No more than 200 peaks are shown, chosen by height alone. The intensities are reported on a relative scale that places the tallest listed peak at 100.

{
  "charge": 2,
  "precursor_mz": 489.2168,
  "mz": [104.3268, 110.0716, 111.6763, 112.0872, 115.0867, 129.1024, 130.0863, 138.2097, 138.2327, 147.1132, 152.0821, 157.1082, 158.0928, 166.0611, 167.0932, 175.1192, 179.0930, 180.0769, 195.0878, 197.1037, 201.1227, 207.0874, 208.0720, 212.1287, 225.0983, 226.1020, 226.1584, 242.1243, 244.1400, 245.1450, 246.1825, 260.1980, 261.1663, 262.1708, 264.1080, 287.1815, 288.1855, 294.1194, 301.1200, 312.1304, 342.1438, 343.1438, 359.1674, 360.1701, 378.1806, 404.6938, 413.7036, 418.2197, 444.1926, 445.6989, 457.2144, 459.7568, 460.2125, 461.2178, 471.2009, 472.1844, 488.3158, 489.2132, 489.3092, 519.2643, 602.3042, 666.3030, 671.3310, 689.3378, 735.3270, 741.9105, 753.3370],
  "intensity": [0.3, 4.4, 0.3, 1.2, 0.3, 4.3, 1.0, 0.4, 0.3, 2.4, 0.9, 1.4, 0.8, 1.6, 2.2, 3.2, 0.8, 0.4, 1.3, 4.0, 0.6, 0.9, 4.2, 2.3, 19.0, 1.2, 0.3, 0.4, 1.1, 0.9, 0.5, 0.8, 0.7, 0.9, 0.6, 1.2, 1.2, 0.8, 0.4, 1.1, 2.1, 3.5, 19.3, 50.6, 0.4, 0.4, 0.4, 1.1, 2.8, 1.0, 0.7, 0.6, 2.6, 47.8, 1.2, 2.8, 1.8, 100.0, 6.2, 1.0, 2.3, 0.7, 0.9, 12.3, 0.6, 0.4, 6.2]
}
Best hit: SHSM[Oxidation]TGWR
Probability: 0.99
Also possible: n/a
Molecular formula: C40H60N14O13S
Monoisotopic mass: 976.4185 Da
Precursor error: +0.6 ppm
Bonds covered: 6 of 7
Precursor neutral mass: 976.419 Da
Residues whose order the peaks leave open: G6-W7
Ion assignments: [(489.2132, "precursor^2"), (225.0983, "b2"), (689.3378, "y6-CH4SO"), (753.3370, "y6"), (110.0716, "immonium H"), (197.1037, "a2"), (175.1192, "y1"), (602.3042, "y5-CH4SO"), (157.1082, "y1-H2O"), (226.1020, "b2 iso1"), (112.0872, "immonium R-NH3"), (312.1304, "b3"), (418.2197, "y3"), (519.2643, "y4"), (445.6989, "y7^2"), (207.0874, "b2-H2O"), (158.0928, "y1-NH3"), (294.1194, "b3-H2O"), (457.2144, "precursor-CH4SO^2"), (666.3030, "y5"), (735.3270, "y6-H2O"), (413.7036, "y7-CH4SO^2")]

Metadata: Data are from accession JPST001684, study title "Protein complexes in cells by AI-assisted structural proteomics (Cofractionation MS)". Biological source: Bacillus subtilis subsp. subtilis str. 168. Conditions of this sample: strain: 168. The peptides result from digestion with trypsin. Run on Q Exactive.